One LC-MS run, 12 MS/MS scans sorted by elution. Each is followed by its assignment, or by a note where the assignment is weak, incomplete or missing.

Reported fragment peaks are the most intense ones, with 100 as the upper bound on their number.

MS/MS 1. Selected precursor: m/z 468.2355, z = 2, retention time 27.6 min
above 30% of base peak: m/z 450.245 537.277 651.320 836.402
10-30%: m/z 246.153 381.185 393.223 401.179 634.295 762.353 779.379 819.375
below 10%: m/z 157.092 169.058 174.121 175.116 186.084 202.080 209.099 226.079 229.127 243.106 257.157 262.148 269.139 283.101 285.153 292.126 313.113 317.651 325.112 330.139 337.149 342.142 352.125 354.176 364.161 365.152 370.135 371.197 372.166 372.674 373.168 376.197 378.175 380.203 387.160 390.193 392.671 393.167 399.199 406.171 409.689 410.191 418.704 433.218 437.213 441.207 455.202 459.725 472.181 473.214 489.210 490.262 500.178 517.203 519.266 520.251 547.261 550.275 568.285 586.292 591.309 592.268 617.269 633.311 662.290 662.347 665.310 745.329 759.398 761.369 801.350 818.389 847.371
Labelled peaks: 175.12 -> y1 +R; 246.15 -> y2 +A; 393.22 -> y3 +F; 450.25 -> y4 +G; 537.28 -> y5 +S; 269.14 -> y5^2+; 651.32 -> y6 +N; 779.38 -> y7 +Q; 390.19 -> y7^2+; 836.40 -> y8 +G; 418.70 -> y8^2+; 285.15 -> b3 +VGQ; 399.20 -> b4 +N; 229.13 -> y2-NH3; 376.20 -> y3-NH3; 433.22 -> y4-NH3; 519.27 -> y5-H2O; 520.25 -> y5-NH3; 633.31 -> y6-H2O; 634.30 -> y6-NH3; 317.65 -> y6-NH3^2+; 762.35 -> y7-NH3; 818.39 -> y8-H2O; 819.38 -> y8-NH3; 410.19 -> y8-NH3^2+; 381.19 -> b4-H2O; 257.16 -> a3; 459.73 -> p-NH3^2+; 243.11 -> internal QN; 330.14 -> internal QNS; 387.16 -> internal GQNS; 406.17 -> internal NSGF
Rank 1: VGQNSGFAR
Match probability: 99%
Intensity explained: 76%

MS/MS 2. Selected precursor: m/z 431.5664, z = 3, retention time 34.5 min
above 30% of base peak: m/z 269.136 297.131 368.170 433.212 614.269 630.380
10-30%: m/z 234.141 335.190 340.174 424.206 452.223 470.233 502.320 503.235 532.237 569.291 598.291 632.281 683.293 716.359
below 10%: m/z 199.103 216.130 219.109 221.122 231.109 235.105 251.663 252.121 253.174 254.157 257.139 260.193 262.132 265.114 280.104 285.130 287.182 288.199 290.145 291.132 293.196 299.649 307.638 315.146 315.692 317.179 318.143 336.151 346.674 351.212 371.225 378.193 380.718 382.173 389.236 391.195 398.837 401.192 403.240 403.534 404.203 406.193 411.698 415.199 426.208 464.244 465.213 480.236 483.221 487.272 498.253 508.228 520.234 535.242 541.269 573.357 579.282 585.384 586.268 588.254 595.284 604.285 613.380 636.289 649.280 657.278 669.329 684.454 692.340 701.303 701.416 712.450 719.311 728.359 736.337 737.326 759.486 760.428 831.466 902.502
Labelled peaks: 288.20 -> y2 +LR; 760.43 -> y6; 380.72 -> y6^2+; 831.47 -> y7 +A; 902.50 -> y8 +A; 487.27 -> y9^2+ +A; 391.20 -> b4
Rank 1: ATFAAATQKDLR
Match probability: 90%
Intensity explained: 3%

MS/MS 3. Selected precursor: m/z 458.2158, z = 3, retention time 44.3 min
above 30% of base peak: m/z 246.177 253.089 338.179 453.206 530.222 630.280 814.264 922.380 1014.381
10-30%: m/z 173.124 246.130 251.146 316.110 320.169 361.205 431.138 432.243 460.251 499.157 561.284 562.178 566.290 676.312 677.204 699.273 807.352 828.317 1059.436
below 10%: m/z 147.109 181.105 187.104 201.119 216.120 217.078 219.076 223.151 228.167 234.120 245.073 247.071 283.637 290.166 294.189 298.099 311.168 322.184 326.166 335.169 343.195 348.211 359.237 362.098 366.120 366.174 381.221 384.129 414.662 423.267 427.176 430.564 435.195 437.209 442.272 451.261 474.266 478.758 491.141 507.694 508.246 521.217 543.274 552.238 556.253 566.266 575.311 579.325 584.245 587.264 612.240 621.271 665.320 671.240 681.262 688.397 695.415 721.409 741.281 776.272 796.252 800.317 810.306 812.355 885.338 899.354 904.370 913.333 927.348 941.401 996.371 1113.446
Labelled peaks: 246.18 -> y2 +VK; 361.21 -> y3 +D; 181.11 -> y3^2+; 432.24 -> y4 +A; 561.28 -> y5 +E; 676.31 -> y6 +D; 807.35 -> y7 +M; 922.38 -> y8 +D; 1059.44 -> y9 +H; 530.22 -> y9^2+; 630.28 -> y11^2+ +SL; 201.12 -> b2 +IS; 451.26 -> b4 +LH; 566.29 -> b5 +D; 812.36 -> b7 +MD; 941.40 -> b8 +E; 343.20 -> y3-H2O; 543.27 -> y5-H2O; 904.37 -> y8-H2O; 521.22 -> y9-H2O^2+; 621.27 -> y11-H2O^2+; 173.12 -> a2; 423.27 -> a4; 298.10 -> internal DEA-H2O; 316.11 -> internal DEA; 320.17 -> internal SLH-H2O; 338.18 -> internal SLH; 362.10 -> internal DMD; 366.17 -> internal LHD; 384.13 -> internal HDM; 431.14 -> internal DEAD; 453.21 -> internal SLHD; 491.14 -> internal DMDE; 499.16 -> internal HDMD
Rank 1: ISLHDMDEADVK
Match probability: 99%
Intensity explained: 58%

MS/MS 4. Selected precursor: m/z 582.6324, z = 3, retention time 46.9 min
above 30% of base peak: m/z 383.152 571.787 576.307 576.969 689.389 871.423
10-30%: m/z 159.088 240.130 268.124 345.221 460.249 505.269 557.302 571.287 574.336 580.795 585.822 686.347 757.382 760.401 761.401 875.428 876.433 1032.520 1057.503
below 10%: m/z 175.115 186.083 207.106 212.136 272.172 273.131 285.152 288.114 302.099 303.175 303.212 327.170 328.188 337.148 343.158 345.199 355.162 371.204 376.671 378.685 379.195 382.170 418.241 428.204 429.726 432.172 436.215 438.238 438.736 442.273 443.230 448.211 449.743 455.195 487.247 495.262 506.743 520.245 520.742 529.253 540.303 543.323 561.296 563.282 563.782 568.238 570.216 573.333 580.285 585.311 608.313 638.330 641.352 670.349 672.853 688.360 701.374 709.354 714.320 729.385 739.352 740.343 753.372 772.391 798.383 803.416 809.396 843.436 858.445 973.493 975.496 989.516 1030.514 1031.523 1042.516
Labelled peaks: 303.21 -> y2 +RK; 418.24 -> y3 +D; 505.27 -> y4 +S; 576.31 -> y5 +A; 689.39 -> y6 +L; 345.20 -> y6^2+; 438.24 -> y7^2+ +W; 989.52 -> y8 +N; 495.26 -> y8^2+; 709.35 -> y12^2+; 442.27 -> b4; 557.30 -> b5 +D; 686.35 -> b6 +E; 757.38 -> b7 +A; 379.20 -> b7^2+; 871.42 -> b8 +N; 436.22 -> b8^2+; 1057.50 -> b9 +W; 529.25 -> b9^2+; 858.45 -> y7-NH3; 429.73 -> y7-NH3^2+; 520.25 -> b9-H2O^2+; 520.74 -> b9-NH3^2+; 729.39 -> a7; 371.20 -> internal WLA; 438.74 -> y7^2+ M+1
Rank 1: RATIDEANWLASDRK
Match probability: 99%
Intensity explained: 41%

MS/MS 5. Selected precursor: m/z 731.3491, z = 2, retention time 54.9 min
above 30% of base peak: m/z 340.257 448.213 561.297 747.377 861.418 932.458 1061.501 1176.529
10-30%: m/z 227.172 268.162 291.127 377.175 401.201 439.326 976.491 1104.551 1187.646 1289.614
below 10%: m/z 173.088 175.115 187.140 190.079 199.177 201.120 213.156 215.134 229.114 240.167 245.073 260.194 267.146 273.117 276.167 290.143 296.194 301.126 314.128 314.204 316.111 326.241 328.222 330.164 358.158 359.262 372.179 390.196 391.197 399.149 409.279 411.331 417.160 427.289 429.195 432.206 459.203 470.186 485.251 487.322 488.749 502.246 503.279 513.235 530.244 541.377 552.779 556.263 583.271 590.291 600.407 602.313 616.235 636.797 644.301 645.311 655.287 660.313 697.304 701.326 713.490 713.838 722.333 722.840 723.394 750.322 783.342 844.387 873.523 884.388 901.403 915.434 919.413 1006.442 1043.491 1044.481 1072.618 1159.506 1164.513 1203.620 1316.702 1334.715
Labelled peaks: 290.14 -> y2 +DR; 377.18 -> y3 +S; 448.21 -> y4 +A; 561.30 -> y5 +L; 747.38 -> y6 +W; 861.42 -> y7 +N; 932.46 -> y8 +A; 1061.50 -> y9 +E; 1176.53 -> y10 +D; 1289.61 -> y11 +I; 645.31 -> y11^2+; 401.20 -> b4; 530.24 -> b5 +E; 901.40 -> b8 +ANW; 273.12 -> y2-NH3; 844.39 -> y7-NH3; 915.43 -> y8-NH3; 1043.49 -> y9-H2O; 1044.48 -> y9-NH3; 1159.51 -> y10-NH3; 636.80 -> y11-NH3^2+; 268.16 -> b3-H2O; 583.27 -> b6-H2O; 697.30 -> b7-H2O; 884.39 -> b8-NH3; 502.25 -> a5; 722.33 -> p-H2O^2+; 722.84 -> p-NH3^2+; 316.11 -> internal DEA; 330.16 -> internal TID; 358.16 -> internal IDE; 429.20 -> internal IDEA; 485.25 -> internal ANWL
Rank 1: ATIDEANWLASDR
Match probability: 99%
Intensity explained: 62%
Likely co-fragmented peptide: FFSASC(+57.02)VPC(+57.02)IDR [z=2] - 660.31 -> y5; 919.41 -> y7; 1006.44 -> y8; 1164.51 -> y10

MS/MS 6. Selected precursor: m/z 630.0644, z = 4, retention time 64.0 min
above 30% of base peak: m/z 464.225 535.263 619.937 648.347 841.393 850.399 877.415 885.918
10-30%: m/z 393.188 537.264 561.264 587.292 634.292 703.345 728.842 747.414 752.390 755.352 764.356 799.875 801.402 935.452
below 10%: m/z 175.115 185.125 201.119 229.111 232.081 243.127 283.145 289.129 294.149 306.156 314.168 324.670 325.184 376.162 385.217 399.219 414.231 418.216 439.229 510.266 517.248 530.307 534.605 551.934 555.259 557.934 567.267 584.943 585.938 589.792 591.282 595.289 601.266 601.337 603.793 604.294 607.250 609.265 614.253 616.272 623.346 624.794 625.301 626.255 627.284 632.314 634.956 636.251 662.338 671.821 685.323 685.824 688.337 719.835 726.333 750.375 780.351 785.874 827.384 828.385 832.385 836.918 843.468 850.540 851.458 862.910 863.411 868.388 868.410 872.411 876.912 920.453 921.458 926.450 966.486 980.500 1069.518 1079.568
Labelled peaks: 306.16 -> y2 +MR; 393.19 -> y3 +S; 464.23 -> y4 +A; 535.26 -> y5 +A; 648.35 -> y6 +L; 747.41 -> y7 +V; 385.22 -> b3 +EVR; 726.33 -> b6 +PED; 827.38 -> b7 +T; 1069.52 -> b9 +LE; 603.79 -> b10^2+ +H; 685.32 -> b11^2+ +Y; 728.84 -> b12^2+ +S; 764.36 -> b13^2+ +A; 799.88 -> b14^2+ +A; 850.40 -> b15^2+ +T; 567.27 -> b15^3+; 885.92 -> b16^2+ +A; 935.45 -> b17^2+ +V; 289.13 -> y2-NH3; 376.16 -> y3-NH3; 517.25 -> y5-H2O; 836.92 -> y16-H2O^2+; 719.84 -> b12-H2O^2+; 755.35 -> b13-H2O^2+; 841.39 -> b15-H2O^2+; 876.91 -> b16-H2O^2+; 877.42 -> b16-NH3^2+; 926.45 -> b17-H2O^2+
Rank 1: EVRPEDTLEHYSAATAVLAASMR
Match probability: 99%
Intensity explained: 63%

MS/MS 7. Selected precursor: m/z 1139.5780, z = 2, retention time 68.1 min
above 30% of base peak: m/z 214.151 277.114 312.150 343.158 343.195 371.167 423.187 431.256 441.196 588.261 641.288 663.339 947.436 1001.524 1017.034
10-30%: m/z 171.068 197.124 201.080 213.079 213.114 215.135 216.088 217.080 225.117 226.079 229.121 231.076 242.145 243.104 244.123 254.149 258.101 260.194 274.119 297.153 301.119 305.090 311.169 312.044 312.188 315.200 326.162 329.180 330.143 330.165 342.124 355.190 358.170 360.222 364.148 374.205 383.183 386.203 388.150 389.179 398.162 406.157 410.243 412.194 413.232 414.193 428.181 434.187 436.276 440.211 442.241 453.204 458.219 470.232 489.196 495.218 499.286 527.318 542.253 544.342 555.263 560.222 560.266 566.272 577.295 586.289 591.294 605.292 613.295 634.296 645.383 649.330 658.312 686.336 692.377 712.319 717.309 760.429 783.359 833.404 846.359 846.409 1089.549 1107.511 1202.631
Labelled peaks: 360.22 -> y3 +NVK; 431.26 -> y4 +A; 544.34 -> y5 +L; 645.38 -> y6 +T; 242.15 -> b2 +QL; 329.18 -> b3 +S; 458.22 -> b4 +E; 605.29 -> b5 +F; 343.20 -> y3-NH3; 527.32 -> y5-NH3; 225.12 -> b2-NH3; 311.17 -> b3-H2O; 312.15 -> b3-NH3; 440.21 -> b4-H2O; 441.20 -> b4-NH3; 588.26 -> b5-NH3; 717.31 -> b6-NH3; 846.36 -> b7-NH3; 214.15 -> a2; 577.30 -> a5; 243.10 -> internal AGN; 330.17 -> internal LSE; 364.15 -> internal SEF; 406.16 -> internal EFE
Rank 1: QLSEFEETLLAGNSNTLANVK
Match probability: 90%
Intensity explained: 27%

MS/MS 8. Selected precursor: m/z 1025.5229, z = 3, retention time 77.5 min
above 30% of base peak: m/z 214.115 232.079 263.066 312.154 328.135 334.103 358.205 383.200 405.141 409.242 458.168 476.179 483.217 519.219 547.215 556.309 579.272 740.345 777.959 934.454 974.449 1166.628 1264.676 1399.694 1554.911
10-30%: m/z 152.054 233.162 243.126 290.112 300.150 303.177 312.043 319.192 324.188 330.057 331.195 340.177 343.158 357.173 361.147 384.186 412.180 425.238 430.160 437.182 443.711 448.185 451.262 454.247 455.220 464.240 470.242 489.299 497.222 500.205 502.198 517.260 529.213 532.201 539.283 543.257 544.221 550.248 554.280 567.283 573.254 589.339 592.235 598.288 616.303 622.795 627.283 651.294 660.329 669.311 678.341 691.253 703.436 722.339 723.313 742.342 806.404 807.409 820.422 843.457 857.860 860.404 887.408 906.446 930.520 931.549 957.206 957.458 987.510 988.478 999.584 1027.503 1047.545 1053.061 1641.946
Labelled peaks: 319.19 -> y3 +TAK; 489.30 -> y5 +GL; 703.44 -> y7 +LT; 931.55 -> y9 +LD; 1554.91 -> y15; 777.96 -> y15^2+; 1641.95 -> y16 +S; 930.52 -> y18^2+ +AF; 1166.63 -> y22^2+; 1264.68 -> y24^2+ +PV; 214.12 -> b3 +AAA; 361.15 -> b4 +M(+15.99); 476.18 -> b5 +D; 547.22 -> b6 +A; 412.18 -> b5-CH4SO; 458.17 -> b5-H2O; 483.22 -> b6-CH4SO; 529.21 -> b6-H2O; 448.19 -> a5; 519.22 -> a6; 312.15 -> internal PVD; 334.10 -> internal AM(+15.99)D; 405.14 -> internal AAM(+15.99)D; 425.24 -> internal PVDL; 554.28 -> internal PVDLE; 669.31 -> internal PVDLED
Rank 1: AAAM(+15.99)DAPVDLEDAFSPGVLEKLDLTGLTAK
Match probability: 90%
Intensity explained: 39%

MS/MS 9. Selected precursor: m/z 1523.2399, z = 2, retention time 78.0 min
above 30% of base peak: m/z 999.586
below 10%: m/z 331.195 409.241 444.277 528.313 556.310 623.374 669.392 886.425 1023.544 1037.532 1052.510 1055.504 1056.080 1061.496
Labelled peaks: 886.43 -> y7; 623.37 -> b6
Rank 1: IGELPIPSM(+15.99)DETYPTMAIALPELEDQR
Match probability: 30%
Close rivals: IGELPIPSMDETYPTM(+15.99)AIALPELEDQR, probability 30%

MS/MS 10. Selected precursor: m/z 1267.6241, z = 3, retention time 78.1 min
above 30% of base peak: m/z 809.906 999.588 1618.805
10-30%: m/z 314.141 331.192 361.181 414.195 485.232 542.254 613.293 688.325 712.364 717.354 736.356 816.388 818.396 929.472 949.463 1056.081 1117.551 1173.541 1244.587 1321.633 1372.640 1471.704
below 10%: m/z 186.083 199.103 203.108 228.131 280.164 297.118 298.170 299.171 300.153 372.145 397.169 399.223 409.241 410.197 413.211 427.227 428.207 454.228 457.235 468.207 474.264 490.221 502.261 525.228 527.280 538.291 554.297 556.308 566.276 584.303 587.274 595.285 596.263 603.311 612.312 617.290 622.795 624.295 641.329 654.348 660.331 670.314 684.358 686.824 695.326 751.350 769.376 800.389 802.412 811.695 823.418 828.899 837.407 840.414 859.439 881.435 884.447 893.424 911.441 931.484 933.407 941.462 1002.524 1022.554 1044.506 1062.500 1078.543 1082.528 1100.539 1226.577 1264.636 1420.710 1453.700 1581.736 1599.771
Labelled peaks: 361.18 -> y3 +GER; 474.26 -> y4 +I; 603.31 -> y5 +E; 660.33 -> y6 +G; 717.35 -> y7 +G; 818.40 -> y8 +T; 931.48 -> y9 +L; 1002.52 -> y10 +A; 1117.55 -> y11 +D; 1264.64 -> y12 +F; 1321.63 -> y13 +G; 1420.71 -> y14 +V; 1618.81 -> y16 +PT; 809.91 -> y16^2+; 859.44 -> y17^2+ +V; 617.29 -> b5; 688.33 -> b6 +A; 816.39 -> b7 +Q; 929.47 -> b8 +L; 1044.51 -> b9 +D; 1173.54 -> b10 +E; 1244.59 -> b11 +A; 1372.64 -> b12 +Q; 1471.70 -> b13 +V; 1599.77 -> b14 +Q; 457.24 -> y4-NH3; 800.39 -> y8-H2O; 1100.54 -> y11-NH3; 624.30 -> y12-NH3^2+; 670.31 -> b6-H2O; 1226.58 -> b11-H2O; 1453.70 -> b13-H2O; 1581.74 -> b14-H2O; 299.17 -> internal AQV; 300.15 -> internal LDA; 399.22 -> internal LDAV; 413.21 -> internal QVQG; 414.20 -> internal GQLD; 427.23 -> internal AQVQ; 454.23 -> internal PLDQ
Rank 1: YPLDQAQLDEAQVQGQLDAVPTVGFDALTGGEIGER
Match probability: 98%
Intensity explained: 52%

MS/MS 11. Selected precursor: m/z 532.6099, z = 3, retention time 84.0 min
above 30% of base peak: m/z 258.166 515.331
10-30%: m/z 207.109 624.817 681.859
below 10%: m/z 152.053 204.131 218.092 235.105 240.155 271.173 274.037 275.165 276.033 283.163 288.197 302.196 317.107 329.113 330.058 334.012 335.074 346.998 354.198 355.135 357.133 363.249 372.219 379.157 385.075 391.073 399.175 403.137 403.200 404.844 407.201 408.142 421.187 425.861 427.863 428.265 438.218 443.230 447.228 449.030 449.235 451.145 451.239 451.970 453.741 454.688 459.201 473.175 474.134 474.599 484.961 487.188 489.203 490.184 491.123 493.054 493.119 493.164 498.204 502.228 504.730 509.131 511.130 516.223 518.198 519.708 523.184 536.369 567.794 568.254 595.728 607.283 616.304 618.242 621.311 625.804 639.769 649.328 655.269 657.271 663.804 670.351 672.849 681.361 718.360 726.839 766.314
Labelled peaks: 204.13 -> y2 +GK; 649.33 -> y6; 453.74 -> y8^2+ +TR; 567.79 -> y10^2+ +DL; 624.82 -> y11^2+ +N; 681.36 -> y12^2+ +L; 235.11 -> b2 +SF; 616.30 -> y11-NH3^2+; 672.85 -> y12-NH3^2+
Rank 1: SFLNDLTRPNYAGK
Match probability: 90%
Intensity explained: 11%

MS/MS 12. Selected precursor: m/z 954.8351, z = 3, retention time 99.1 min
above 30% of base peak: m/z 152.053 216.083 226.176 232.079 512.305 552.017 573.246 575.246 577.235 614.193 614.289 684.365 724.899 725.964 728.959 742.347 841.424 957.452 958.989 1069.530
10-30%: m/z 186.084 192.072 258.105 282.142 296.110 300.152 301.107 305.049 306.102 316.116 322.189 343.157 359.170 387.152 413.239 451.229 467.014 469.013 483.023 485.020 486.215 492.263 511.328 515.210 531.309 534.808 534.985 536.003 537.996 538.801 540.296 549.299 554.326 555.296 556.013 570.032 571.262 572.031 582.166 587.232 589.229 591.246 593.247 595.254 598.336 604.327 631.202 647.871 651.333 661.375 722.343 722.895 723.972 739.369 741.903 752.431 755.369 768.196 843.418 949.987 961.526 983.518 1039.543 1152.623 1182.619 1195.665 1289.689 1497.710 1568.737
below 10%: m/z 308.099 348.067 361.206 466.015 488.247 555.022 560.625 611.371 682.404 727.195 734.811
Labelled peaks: 322.19 -> y2 +FR; 451.23 -> y3 +E; 614.29 -> y4 +Y; 742.35 -> y5 +Q; 841.42 -> y6 +V; 1069.53 -> y8 +LD; 1182.62 -> y9 +I; 1497.71 -> y12 +ADE; 1568.74 -> y13 +A; 684.37 -> b7; 983.52 -> b10 +PTT; 492.26 -> b10^2+; 1195.67 -> b12 +LV; 598.34 -> b12^2+; 647.87 -> b13^2+ +V; 540.30 -> b11-NH3^2+
Rank 1: IKDAAGQPTTLVVAADEILDVQYEFR
Match probability: 90%
Intensity explained: 18%

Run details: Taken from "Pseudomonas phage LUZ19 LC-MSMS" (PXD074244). Species of origin: Pseudomonas phage LUZ19. Proteomic characterisation of purified virions of the lytic Pseudomonas aeruginosa phage LUZ19, done alongside cryo-electron microscopy of the virion structure and cryo-electron tomography of its attachment to host cells. A single sample was analysed to identify the virion proteins. SDT buffer lysis (SDS, DTT, 95°C), FASP trypsin digestion; nanoLC on Acclaim PepMap C18 (100 min gradient) with Impact II QTOF, CaptiveSpray nanoBooster, data-dependent CID MS/MS. Protein cleavage by trypsin. Spectra were acquired on impact II.